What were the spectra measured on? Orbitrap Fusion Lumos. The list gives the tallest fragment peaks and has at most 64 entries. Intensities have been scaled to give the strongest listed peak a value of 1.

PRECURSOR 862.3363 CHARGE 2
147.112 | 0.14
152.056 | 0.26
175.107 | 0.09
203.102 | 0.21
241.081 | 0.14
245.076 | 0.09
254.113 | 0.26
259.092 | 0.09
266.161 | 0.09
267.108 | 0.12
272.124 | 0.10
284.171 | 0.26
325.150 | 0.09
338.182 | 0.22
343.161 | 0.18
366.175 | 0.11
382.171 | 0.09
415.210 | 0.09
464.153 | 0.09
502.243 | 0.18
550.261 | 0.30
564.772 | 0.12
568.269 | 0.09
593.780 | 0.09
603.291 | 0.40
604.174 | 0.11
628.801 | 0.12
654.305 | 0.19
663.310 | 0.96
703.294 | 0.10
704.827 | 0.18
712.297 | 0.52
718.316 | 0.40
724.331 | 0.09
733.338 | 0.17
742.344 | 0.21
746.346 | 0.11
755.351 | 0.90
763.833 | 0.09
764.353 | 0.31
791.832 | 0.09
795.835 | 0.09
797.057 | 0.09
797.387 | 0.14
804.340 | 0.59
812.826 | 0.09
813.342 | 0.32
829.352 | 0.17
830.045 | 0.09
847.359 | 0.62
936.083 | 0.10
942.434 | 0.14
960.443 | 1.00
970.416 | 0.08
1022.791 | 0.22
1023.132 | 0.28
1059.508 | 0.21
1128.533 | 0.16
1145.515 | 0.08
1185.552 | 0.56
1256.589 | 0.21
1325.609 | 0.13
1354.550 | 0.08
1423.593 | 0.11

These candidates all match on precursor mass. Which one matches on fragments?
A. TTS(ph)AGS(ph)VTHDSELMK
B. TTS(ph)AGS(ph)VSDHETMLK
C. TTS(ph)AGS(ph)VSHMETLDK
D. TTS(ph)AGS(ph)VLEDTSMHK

Candidate D.

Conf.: 0.99
Assigned peaks: 147.112 = y1; 284.171 = y2; 415.210 = y3; 502.243 = y4; 603.291 = y5; 718.316 = y6; 847.359 = y7; 960.443 = y8; 1059.508 = y9; 203.102 = b2; 266.161 = y2-H2O; 829.352 = y7-H2O; 942.434 = y8-H2O; 1128.533 = y10-H3PO4; 564.772 = y10-H3PO4²⁺; 1185.552 = y11-H3PO4; 1256.589 = y12-H3PO4; 628.801 = y12-H3PO4²⁺; 1423.593 = y13-H3PO4; 712.297 = y13-H3PO4²⁺; 272.124 = b3-H3PO4; 343.161 = b4-H3PO4; 175.107 = a2; 813.342 = p-H3PO4²⁺; 245.076 = int. ED